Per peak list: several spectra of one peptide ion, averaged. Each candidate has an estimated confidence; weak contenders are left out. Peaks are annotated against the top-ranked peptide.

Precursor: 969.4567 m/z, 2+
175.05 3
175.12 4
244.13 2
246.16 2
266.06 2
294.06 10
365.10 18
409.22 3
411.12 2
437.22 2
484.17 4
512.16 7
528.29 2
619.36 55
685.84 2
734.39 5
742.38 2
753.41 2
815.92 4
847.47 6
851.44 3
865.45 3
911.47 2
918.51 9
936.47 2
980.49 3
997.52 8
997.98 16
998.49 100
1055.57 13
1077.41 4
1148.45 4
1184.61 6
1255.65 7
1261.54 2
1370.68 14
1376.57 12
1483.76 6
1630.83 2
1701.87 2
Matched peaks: 175.12 y1; 246.16 y2; 409.22 y3; 437.22 int(HALD); 528.29 y9^2; 619.36 y5; 685.84 y12^2; 734.39 y6; 742.38 y13^2; 815.92 y14^2; 847.47 y7; 851.44 y15^2; 918.51 y8; 1055.57 y9; 1184.61 y10; 1255.65 y11; 1370.68 y12; 1483.76 y13; 1630.83 y14; 1701.87 y15
Putative peptide: TC[+31.9898]AFIDAEHALDPIYAR [99%]
Mods: dioxidation on C2; Calculated monoisotopic mass: 1936.8989 Da; Protein: Protein RecA (recA, P0A7G6); Protein positions: 90-106; Species: Escherichia coli

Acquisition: The sample material stems from Escherichia coli. Acquired with HCD fragmentation.